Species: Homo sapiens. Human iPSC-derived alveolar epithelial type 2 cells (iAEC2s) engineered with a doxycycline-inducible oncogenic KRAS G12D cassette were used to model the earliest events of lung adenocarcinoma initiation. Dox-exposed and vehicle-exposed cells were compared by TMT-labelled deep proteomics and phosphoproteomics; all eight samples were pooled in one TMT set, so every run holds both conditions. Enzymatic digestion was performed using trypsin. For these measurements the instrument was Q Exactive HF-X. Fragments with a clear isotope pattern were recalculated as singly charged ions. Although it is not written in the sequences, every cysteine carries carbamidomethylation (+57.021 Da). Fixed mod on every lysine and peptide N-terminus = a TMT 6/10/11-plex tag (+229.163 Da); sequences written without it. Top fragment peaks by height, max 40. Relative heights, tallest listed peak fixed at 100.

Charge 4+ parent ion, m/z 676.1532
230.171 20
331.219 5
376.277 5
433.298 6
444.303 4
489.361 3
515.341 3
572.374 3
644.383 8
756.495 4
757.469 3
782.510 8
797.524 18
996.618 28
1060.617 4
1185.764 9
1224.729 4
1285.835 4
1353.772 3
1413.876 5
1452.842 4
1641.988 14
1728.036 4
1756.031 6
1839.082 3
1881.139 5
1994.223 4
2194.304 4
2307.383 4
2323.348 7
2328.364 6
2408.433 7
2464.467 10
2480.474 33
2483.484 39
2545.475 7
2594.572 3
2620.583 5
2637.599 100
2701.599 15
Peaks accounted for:
376.28	y1
433.30	y2
1060.62	y7
331.22	b1
444.30	b2
515.34	b3
644.38	b4
757.47	b5
1185.76	b7
1413.88	b9
1641.99	b11
1756.03	b12
572.37	y3-NH3
782.51	y5-NH3
996.62	y7-CH4SO
1224.73	y9-CH4SO
1353.77	y10-CH4SO
1452.84	y11-CH4SO
1881.14	y13-CH4SO
1994.22	y14-CH4SO
2194.30	y16-CH4SO
2307.38	y17-CH4SO
1728.04	a12
2701.60	prec
230.17	whole tag
Leading candidate: TLAEIAKVELDNM[+15.9949]PLRGK - high
Modified residues: oxidation on M13
Chemical formula: C111[13C]12H212N27[15N]3O34S
Calculated mass: 2700.5817 Da
Bond coverage: 11 of 17
Protein's organism: Homo sapiens
Residues the ladder does not order: A6-K7, V8-E9, L10-D11, M13-R16